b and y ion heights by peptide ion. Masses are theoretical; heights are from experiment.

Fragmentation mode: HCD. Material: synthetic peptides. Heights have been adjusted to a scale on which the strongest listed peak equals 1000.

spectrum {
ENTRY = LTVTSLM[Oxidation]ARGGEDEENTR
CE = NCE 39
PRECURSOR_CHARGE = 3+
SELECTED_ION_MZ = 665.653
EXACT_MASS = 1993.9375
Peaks
• Masse 648.295, Int. 1000 <y_5>
• Masse 175.119, Int. 976 <y_1>
• Masse 215.139, Int. 810 <b_2>
• Masse 1006.407, Int. 690 <y_9>
• Masse 617.276, Int. 452 <y_11^2+>
• Masse 841.376, Int. 452 <y_15^2+>
• Masse 519.252, Int. 405 <y_4>
• Masse 390.210, Int. 357 <y_3>
• Masse 763.322, Int. 286 <y_6>
• Masse 790.852, Int. 262 <y_14^2+>
• Masse 949.386, Int. 190 <y_8>
• Masse 276.167, Int. 143 <y_2>
• Masse 690.794, Int. 143 <y_12^2+>
• Masse 747.336, Int. 143 <y_13^2+>
• Masse 581.758, Int. 119 <y_10^2+>
• Masse 890.910, Int. 95 <y_16^2+>
• Masse 941.434, Int. 95 <y_17^2+>
}

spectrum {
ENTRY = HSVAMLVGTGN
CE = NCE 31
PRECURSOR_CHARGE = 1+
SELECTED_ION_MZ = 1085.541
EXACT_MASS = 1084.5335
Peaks
• Masse 639.328, Int. 1000 <b_6>
• Masse 526.244, Int. 610 <b_5>
• Masse 738.397, Int. 550 <b_7>
• Masse 395.204, Int. 360 <b_4>
• Masse 225.098, Int. 240 <b_2>
• Masse 324.167, Int. 230 <b_3>
• Masse 896.466, Int. 130 <b_9>
• Masse 795.418, Int. 120 <b_8>
• Masse 447.220, Int. 100 <y_5>
}

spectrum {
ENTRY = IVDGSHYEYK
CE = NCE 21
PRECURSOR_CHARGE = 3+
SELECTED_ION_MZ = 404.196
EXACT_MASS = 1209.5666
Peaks
• Masse 499.714, Int. 1000 <y_8^2+>
• Masse 549.249, Int. 680 <y_9^2+>
• Masse 442.201, Int. 200 <y_7^2+>
• Masse 310.176, Int. 140 <y_2>
• Masse 213.160, Int. 100 <b_2>
• Masse 147.113, Int. 40 <y_1>
• Masse 602.282, Int. 40 <y_4>
• Masse 370.174, Int. 30 <y_5^2+>
• Masse 883.394, Int. 30 <y_7>
• Masse 413.690, Int. 20 <y_6^2+>
• Masse 739.341, Int. 20 <y_5>
• Masse 998.421, Int. 20 <y_8>
}

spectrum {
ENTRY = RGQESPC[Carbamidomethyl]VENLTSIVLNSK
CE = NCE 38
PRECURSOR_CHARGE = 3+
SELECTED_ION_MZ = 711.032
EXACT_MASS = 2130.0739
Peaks
• Masse 558.263, Int. 1000 <b_5>
• Masse 815.346, Int. 780 <b_7>
• Masse 461.272, Int. 490 <y_4>
• Masse 348.188, Int. 460 <y_3>
• Masse 560.340, Int. 450 <y_5>
• Masse 1043.458, Int. 410 <b_9>
• Masse 1157.500, Int. 400 <b_10>
• Masse 914.415, Int. 380 <b_8>
• Masse 861.504, Int. 340 <y_8>
• Masse 471.231, Int. 330 <b_4>
• Masse 760.456, Int. 320 <y_7>
• Masse 234.145, Int. 260 <y_2>
• Masse 147.113, Int. 230 <y_1>
• Masse 635.796, Int. 170 <b_11^2+>
• Masse 673.424, Int. 170 <y_6>
• Masse 1088.631, Int. 110 <y_10>
• Masse 279.635, Int. 100 <b_5^2+>
• Masse 342.188, Int. 60 <b_3>
• Masse 974.588, Int. 60 <y_9>
• Masse 522.232, Int. 50 <b_9^2+>
• Masse 686.320, Int. 50 <b_12^2+>
• Masse 457.711, Int. 40 <b_8^2+>
}

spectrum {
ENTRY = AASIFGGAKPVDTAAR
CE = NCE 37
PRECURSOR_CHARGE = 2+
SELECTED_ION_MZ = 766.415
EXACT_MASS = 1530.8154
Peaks
• Masse 729.389, Int. 1000 <y_7>
• Masse 1042.564, Int. 700 <y_11>
• Masse 418.241, Int. 670 <y_4>
• Masse 1189.632, Int. 620 <y_12>
• Masse 230.114, Int. 540 <b_3>
• Masse 985.543, Int. 210 <y_10>
• Masse 143.081, Int. 200 <b_2>
• Masse 595.320, Int. 190 <y_12^2+>
• Masse 857.484, Int. 190 <y_8>
• Masse 175.119, Int. 150 <y_1>
• Masse 521.786, Int. 110 <y_11^2+>
• Masse 928.521, Int. 110 <y_9>
• Masse 533.268, Int. 70 <y_5>
• Masse 343.198, Int. 50 <b_4>
• Masse 695.378, Int. 50 <y_14^2+>
• Masse 317.193, Int. 40 <y_3>
• Masse 429.246, Int. 40 <y_8^2+>
• Masse 632.336, Int. 40 <y_6>
• Masse 651.862, Int. 40 <y_13^2+>
• Masse 246.156, Int. 30 <y_2>
• Masse 1302.716, Int. 30 <y_13>
• Masse 493.275, Int. 20 <y_10^2+>
• Masse 730.896, Int. 20 <y_15^2+>
• Masse 1389.749, Int. 20 <y_14>
• Masse 1114.589, Int. 10 <b_12>
}

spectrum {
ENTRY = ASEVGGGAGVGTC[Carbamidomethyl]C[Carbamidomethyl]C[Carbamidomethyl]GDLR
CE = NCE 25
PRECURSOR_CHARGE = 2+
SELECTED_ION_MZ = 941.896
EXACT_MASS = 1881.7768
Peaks
• Masse 1098.412, Int. 1000 <y_9>
• Masse 1254.502, Int. 570 <y_11>
• Masse 1496.604, Int. 470 <y_15>
• Masse 798.340, Int. 350 <y_16^2+>
• Masse 748.806, Int. 290 <y_15^2+>
• Masse 785.379, Int. 230 <b_10>
• Masse 288.119, Int. 200 <b_3>
• Masse 288.203, Int. 200 <y_2>
• Masse 940.343, Int. 190 <y_7>
• Masse 1382.561, Int. 160 <y_13>
• Masse 1439.582, Int. 160 <y_14>
• Masse 629.289, Int. 150 <b_8>
• Masse 1197.481, Int. 150 <y_10>
• Masse 1325.540, Int. 150 <y_12>
• Masse 1041.391, Int. 120 <y_8>
• Masse 175.119, Int. 90 <y_1>
• Masse 387.187, Int. 90 <b_4>
• Masse 558.252, Int. 90 <b_7>
• Masse 686.310, Int. 90 <b_9>
• Masse 780.313, Int. 90 <y_6>
• Masse 720.295, Int. 80 <y_14^2+>
• Masse 862.861, Int. 80 <y_17^2+>
• Masse 620.282, Int. 70 <y_5>
• Masse 1595.588, Int. 40 <b_17>
• Masse 460.251, Int. 30 <y_4>
• Masse 444.209, Int. 20 <b_5>
• Masse 943.448, Int. 20 <b_12>
• Masse 1423.540, Int. 20 <b_15>
• Masse 159.076, Int. 10 <b_2>
}

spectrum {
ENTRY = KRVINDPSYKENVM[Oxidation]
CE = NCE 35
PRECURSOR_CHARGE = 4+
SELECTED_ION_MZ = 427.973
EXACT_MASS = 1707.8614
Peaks
• Masse 166.053, Int. 1000 <y_1>
• Masse 363.716, Int. 690 <b_6^2+>
• Masse 726.426, Int. 330 <b_6>
• Masse 611.399, Int. 120 <b_5>
• Masse 265.122, Int. 90 <y_2>
• Masse 455.759, Int. 90 <b_8^2+>
• Masse 722.881, Int. 90 <b_12^2+>
• Masse 497.356, Int. 80 <b_4>
• Masse 537.291, Int. 80 <b_9^2+>
• Masse 412.243, Int. 60 <b_7^2+>
• Masse 306.203, Int. 50 <b_5^2+>
• Masse 665.859, Int. 50 <b_11^2+>
• Masse 285.203, Int. 40 <b_2>
• Masse 1073.574, Int. 40 <b_9>
• Masse 384.272, Int. 30 <b_3>
• Masse 482.256, Int. 30 <b_12^3+>
• Masse 636.302, Int. 30 <y_5>
• Masse 910.510, Int. 30 <b_8>
• Masse 249.182, Int. 20 <b_4^2+>
• Masse 515.279, Int. 20 <b_13^3+>
• Masse 601.338, Int. 20 <b_10^2+>
• Masse 799.365, Int. 20 <y_6>
}